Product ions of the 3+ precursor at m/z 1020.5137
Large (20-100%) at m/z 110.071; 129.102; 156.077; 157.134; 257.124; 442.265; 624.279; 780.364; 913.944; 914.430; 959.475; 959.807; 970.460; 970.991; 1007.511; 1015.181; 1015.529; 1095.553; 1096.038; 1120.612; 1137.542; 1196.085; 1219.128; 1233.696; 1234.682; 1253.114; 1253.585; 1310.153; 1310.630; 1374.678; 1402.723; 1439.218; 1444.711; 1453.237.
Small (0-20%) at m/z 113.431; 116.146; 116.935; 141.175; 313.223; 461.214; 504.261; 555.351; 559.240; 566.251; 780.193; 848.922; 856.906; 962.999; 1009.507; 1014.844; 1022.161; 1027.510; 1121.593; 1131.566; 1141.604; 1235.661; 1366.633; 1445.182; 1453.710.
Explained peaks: 156.077: y1; 257.124: y2; 461.214: y4; 624.279: y5; 780.364: y7; 913.944: y17^2; 970.460: y18^2; 1095.553: y20^2; 1253.114: y23^2; 313.223: b3; 442.265: b4; 555.351: b5; 1007.511: b9; 504.261: b9^2; 1120.612: b10; 1233.696: b11; 848.922: b16^2; 856.906: y16-NH3^2; 1131.566: b21-H2O^2; 157.134: a2; 1014.844: precursor-NH3^3; 110.071: Imm-H
Proposed peptides: {"AIKELDEAHILPHGGDQVNNKGVYGFTH": "fairly high"}
Calculated mass: 3058.5261 Da; Protein: Glutamate decarboxylase (CPZ25_017700, A0A4P9CDW7); Position in protein: 445-472

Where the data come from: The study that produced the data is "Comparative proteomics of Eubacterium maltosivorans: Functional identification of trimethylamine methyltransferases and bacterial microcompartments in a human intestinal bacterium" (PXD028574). The specimen is from Eubacterium maltosivorans. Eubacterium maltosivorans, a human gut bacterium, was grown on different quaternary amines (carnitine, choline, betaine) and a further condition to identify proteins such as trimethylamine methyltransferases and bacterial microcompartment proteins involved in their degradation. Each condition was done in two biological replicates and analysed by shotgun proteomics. Digestion: trypsin. Instrument used: Orbitrap Exploris 480. Fragmentation used: HCD.